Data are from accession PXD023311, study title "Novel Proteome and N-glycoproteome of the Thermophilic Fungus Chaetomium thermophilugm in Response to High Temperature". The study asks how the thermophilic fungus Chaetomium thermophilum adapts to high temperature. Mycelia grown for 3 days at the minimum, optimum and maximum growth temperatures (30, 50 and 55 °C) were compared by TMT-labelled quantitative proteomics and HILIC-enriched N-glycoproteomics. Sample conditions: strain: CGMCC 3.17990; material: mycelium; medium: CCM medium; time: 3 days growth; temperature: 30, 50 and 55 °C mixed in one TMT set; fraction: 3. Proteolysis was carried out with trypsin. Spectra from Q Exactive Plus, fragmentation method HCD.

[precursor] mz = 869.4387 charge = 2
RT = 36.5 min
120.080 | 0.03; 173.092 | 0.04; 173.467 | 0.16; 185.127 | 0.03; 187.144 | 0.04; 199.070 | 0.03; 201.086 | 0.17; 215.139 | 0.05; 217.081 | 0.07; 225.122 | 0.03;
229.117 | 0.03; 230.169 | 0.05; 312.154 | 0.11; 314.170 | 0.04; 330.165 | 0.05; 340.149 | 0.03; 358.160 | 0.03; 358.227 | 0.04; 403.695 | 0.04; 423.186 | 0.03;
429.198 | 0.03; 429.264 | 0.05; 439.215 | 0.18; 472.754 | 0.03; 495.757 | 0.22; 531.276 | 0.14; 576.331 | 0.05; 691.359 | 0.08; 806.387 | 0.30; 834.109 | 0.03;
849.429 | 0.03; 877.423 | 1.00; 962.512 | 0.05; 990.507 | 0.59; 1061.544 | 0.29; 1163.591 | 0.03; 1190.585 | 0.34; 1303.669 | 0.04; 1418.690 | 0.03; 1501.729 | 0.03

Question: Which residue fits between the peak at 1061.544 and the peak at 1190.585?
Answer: Between the peaks lies a gap of 129.041, matching glutamate (E), for which the residue mass is 129.043.

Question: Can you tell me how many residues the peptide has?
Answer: Residues: 14.

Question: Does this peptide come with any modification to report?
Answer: Yes, it carries a TMT 6/10/11-plex tag on the N-terminus.

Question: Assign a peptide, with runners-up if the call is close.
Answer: [TMT6plex]-QAFDDAIAELDTLS, very strong, 99%

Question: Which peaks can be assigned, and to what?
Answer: 120.080 = imm F | 173.092 = internal-AE-CO | 185.127 = internal-AI | 187.144 = internal-TL-CO | 199.070 = internal-DT-H2O | 201.086 = internal-AE | 215.139 = internal-TL | 217.081 = internal-DT | 229.117 = internal-LD | 230.169 = intact tag | 312.154 = internal-LDT-H2O | 314.170 = internal-IAE | 330.165 = internal-LDT | 340.149 = internal-ELD-H2O | 358.160 = internal-ELD | 358.227 = b1 | 429.198 = internal-AELD | 429.264 = b2 | 576.331 = b3 | 691.359 = b4 | 806.387 = b5 | 849.429 = a6 | 877.423 = b6 | 962.512 = a7 | 990.507 = b7 | 1061.544 = b8 | 1190.585 = b9 | 1303.669 = b10 | 1418.690 = b11 | 1501.729 = b12-H2O

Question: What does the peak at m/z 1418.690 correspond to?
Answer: The peak at m/z 1418.690 is assigned to b11, which represents the first 11 residues (QAFDDAIAELD), charge 1+.

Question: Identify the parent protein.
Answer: Putative 14-3-3 protein (CTHT_0054410, G0SBQ5, Chaetomium thermophilum), residues 175 to 188.

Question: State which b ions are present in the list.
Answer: b1, b2, b3, b4, b5, b6, b7, b8, b9, b10 and b11.